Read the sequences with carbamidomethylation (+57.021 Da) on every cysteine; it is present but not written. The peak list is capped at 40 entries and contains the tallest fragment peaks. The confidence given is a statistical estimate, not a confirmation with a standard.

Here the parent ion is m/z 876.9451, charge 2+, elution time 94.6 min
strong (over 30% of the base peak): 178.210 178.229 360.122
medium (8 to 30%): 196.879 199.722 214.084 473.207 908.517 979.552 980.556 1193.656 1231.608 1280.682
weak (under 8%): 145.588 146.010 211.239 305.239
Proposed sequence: (ac)-MEGLSDVASFATK(gg)LK (prob. 85%)
Modified residues: acetylation on the N-terminus and a diglycine remnant of ubiquitin on K13
Elemental formula: C76H125N19O26S
Mass error: -0.4 ppm
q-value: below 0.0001
Protein: StAR-related lipid transfer protein 4 (STARD4, Q96DR4)
Species: Homo sapiens
Observed mass: 1751.876 Da
Order not shown by the fragments: M1-G3, D6-V7, S9-K15
Peak assignments:
908.517: y7
979.552: y8
1193.656: y10
1280.682: y11
360.122: b3
473.207: b4
980.556: y8 isotope

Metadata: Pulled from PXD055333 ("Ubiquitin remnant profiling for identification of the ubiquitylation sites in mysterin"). Sampled organism(s): Homo sapiens. Experimental condition: strain: HEK293T; material: cells; genotype: mysterin ATPase mutant (K2426A/K2775A) overexpression; extract: K-ε-GG ubiquitin remnant peptide enrichment. Peptides were produced with trypsin as the protease. Mass spectrometer Orbitrap Fusion Lumos, fragmentation HCD.